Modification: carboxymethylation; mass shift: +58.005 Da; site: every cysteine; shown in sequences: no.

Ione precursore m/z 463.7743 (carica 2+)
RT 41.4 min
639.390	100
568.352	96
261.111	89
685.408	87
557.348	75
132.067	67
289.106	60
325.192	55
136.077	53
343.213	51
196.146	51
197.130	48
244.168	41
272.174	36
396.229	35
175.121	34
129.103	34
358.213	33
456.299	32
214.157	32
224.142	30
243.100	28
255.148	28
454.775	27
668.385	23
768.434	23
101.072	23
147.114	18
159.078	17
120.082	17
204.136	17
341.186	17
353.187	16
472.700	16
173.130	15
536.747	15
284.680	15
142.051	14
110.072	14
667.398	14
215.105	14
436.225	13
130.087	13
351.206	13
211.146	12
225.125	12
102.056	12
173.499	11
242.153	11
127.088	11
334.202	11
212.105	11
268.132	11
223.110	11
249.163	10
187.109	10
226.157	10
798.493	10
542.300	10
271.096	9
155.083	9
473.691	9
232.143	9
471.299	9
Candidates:
1) QLQTLAPR, very strong
PTMs: none
Theoretical neutral mass: 925.5345 Da
Precursor error: -0.5 ppm
Explained intensity: 31%
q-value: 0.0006
Precursor neutral mass: 925.534 Da
Ions assigned: a1 at 101.072; y1 at 175.121; a2 at 214.157; b2-H2O at 224.142; b2-NH3 at 225.125; b2 at 242.153; y2-NH3 at 255.148; y2 at 272.174; y6-H2O 2+ at 334.202; y3 at 343.213; b3-NH3 at 353.187; prec-H2O 2+ at 454.775; y4 at 456.299; y5 at 557.348; y6-H2O at 667.398; y6-NH3 at 668.385; y6 at 685.408; y7 at 798.493

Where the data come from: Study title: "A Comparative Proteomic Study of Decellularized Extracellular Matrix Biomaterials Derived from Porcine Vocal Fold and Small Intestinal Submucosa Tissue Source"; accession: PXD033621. Organism(s): Sus scrofa. Recorded for this sample: material: small intestinal submucosa; treatment: decellularized (commercial). Digested with trypsin. Mass spectrometer: Orbitrap Fusion.